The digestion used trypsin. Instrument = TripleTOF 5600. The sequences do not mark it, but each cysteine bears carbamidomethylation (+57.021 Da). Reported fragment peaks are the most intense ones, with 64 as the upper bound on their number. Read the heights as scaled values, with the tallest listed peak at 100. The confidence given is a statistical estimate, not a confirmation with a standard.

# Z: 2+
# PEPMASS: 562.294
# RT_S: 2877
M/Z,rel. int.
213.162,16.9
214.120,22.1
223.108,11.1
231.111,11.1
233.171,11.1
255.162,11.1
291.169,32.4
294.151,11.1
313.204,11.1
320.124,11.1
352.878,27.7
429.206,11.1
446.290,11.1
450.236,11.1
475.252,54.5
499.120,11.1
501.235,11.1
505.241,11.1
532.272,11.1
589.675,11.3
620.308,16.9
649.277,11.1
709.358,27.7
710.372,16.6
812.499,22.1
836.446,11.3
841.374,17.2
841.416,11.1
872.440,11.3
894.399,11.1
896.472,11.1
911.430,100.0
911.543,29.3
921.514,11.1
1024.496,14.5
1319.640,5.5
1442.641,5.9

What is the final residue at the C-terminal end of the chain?
Lysine (K)

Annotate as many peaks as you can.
{"b(2)": 213.162, "y(3)": 291.169, "y(5)": 475.252, "y(7)": 709.358, "y(9)-NH3": 894.399, "y(9)": 911.430, "y(10)": 1024.496}

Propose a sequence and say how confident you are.
VIAMSFPSSGK (confidence 0.99)

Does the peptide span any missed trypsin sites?
Missed sites: 0.

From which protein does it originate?
Phosphatidylinositol-3,4,5-trisphosphate 3-phosphatase (A0A8K9XQW6), residues 202 to 212; the same sequence is also encoded elsewhere (other genes: 7).

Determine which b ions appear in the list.
b2.